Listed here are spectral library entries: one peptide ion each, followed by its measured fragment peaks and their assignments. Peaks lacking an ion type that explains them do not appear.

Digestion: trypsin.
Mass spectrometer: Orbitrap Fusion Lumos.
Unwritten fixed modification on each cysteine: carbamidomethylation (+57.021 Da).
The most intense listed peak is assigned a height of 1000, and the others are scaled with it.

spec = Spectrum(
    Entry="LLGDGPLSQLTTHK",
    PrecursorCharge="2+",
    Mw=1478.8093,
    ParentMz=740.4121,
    ions={
    129.1021: (35, "y1-H2O"),
    147.1128: (58, "y1"),
    183.1491: (58, "PL-CO internal"),
    199.1805: (730, "a2"),
    211.1445: (36, "PL internal"),
    216.0983: (40, "SQ internal"),
    227.1757: (235, "b2"),
    230.0775: (32, "GDG internal"),
    239.1141: (73, "TH internal"),
    266.1614: (106, "y2-H2O"),
    268.1662: (42, "GPL internal"),
    270.1094: (39, "DGP internal"),
    284.1721: (211, "y2"),
    286.1399: (80, "LGD internal"),
    343.1619: (81, "LGDG internal"),
    355.1986: (44, "GPLS internal"),
    367.2075: (35, "y3-H2O"),
    385.2200: (170, "y3"),
    399.2242: (53, "b4"),
    426.2357: (39, "PLSQ internal"),
    468.2595: (43, "y4-H2O"),
    486.2684: (286, "y4"),
    599.3526: (255, "y5"),
    709.4004: (52, "y6-H2O"),
    710.3859: (101, "y6-NH3"),
    727.4108: (168, "y6"),
    796.4319: (78, "y7-H2O"),
    814.4439: (646, "y7"),
    909.5128: (34, "y8-H2O"),
    927.5255: (177, "y8"),
    1006.5671: (77, "y9-H2O"),
    1024.5796: (585, "y9"),
    1063.5864: (140, "y10-H2O"),
    1081.6021: (783, "y10"),
    1235.6415: (259, "y12-H2O"),
    1253.6520: (1000, "y12"),
    1348.7170: (70, "y13-H2O"),
    1366.7329: (194, "y13")
}
)
Confidence in the match: confident

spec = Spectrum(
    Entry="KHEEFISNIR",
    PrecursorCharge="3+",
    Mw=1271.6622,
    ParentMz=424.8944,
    ions={
    120.0808: (197, "immonium F"),
    173.1287: (51, "IS-CO internal"),
    175.1192: (276, "y1"),
    201.1237: (32, "IS internal"),
    202.0826: (81, "SN internal"),
    239.1144: (30, "HE-CO internal"),
    249.1326: (46, "b2-NH3"),
    266.1617: (64, "b2"),
    267.1101: (38, "HE internal"),
    271.1773: (69, "y2-NH3"),
    288.2041: (66, "y2"),
    315.1686: (83, "ISN internal"),
    377.1939: (48, "b3-H2O"),
    378.1415: (39, "HEE-H2O internal"),
    385.2208: (59, "y3-NH3"),
    396.1528: (34, "HEE internal"),
    402.2475: (109, "y3"),
    472.2524: (49, "y4-NH3"),
    489.2807: (1000, "y4"),
    506.2436: (124, "b4-H2O"),
    543.2258: (53, "HEEF internal"),
    602.3658: (145, "y5"),
    643.3246: (185, "a5"),
    653.3098: (92, "b5-H2O"),
    671.3177: (166, "b5")
}
)
Confidence in the match: confident

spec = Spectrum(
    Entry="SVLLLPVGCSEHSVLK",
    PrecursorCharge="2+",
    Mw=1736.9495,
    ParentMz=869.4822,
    ions={
    147.1125: (28, "y1"),
    159.1129: (108, "a2"),
    169.1336: (58, "PV-CO internal"),
    187.1077: (416, "b2"),
    197.1282: (32, "PV internal"),
    199.1801: (95, "LL-CO internal"),
    213.1596: (26, "VL internal"),
    227.1751: (155, "LL internal"),
    260.1971: (27, "y2"),
    282.1815: (111, "b3-H2O"),
    300.1920: (1000, "b3"),
    385.2812: (101, "a4"),
    395.2648: (85, "b4-H2O"),
    413.2766: (219, "b4"),
    437.2513: (30, "HSVL internal"),
    446.2975: (44, "y4"),
    583.3561: (153, "y5"),
    630.2540: (59, "PVGCSE internal"),
    712.3958: (37, "y6"),
    799.4287: (66, "y7"),
    959.4620: (29, "y8"),
    998.4753: (27, "y9-H2O"),
    1016.4789: (318, "y9"),
    1115.5509: (142, "y10"),
    1194.5923: (154, "y11-H2O"),
    1212.5928: (893, "y11"),
    1325.6859: (191, "y12"),
    1438.7686: (38, "y13")
}
)
Confidence in the match: confident

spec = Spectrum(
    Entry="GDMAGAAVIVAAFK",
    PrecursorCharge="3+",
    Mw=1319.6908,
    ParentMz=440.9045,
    ions={
    129.0652: (98, "AG internal"),
    129.1019: (218, "y1-H2O"),
    130.0858: (99, "y1-NH3"),
    143.1174: (88, "AV-CO internal"),
    145.0603: (88, "a2"),
    147.1124: (264, "y1"),
    171.1122: (152, "AV internal"),
    173.0551: (103, "b2"),
    175.0894: (104, "MA-CO internal"),
    185.1643: (220, "VI-CO internal"),
    200.1024: (287, "AGA internal"),
    203.0845: (60, "MA internal"),
    213.1591: (172, "VI internal"),
    242.1492: (277, "AAV internal"),
    260.1059: (103, "MAG internal"),
    271.1400: (139, "AGAA internal"),
    276.1701: (94, "y2-H2O"),
    284.1966: (190, "AVI internal"),
    286.0849: (62, "b3-H2O"),
    294.1811: (596, "y2"),
    299.1709: (85, "GAAV internal"),
    304.0965: (106, "b3"),
    331.1436: (74, "MAGA internal"),
    355.2342: (110, "AAVI internal"),
    365.2179: (385, "y3"),
    389.2181: (48, "VAAF internal"),
    432.1538: (49, "b5"),
    436.2554: (904, "y4"),
    485.1815: (65, "b6-H2O"),
    503.1918: (94, "b6"),
    535.3224: (1000, "y5"),
    556.2189: (106, "b7-H2O"),
    574.2292: (207, "b7"),
    648.4073: (764, "y6"),
    655.2856: (64, "b8-H2O"),
    673.2976: (54, "b8"),
    747.4741: (217, "y7"),
    818.5137: (107, "y8")
}
)
Confidence in the match: confident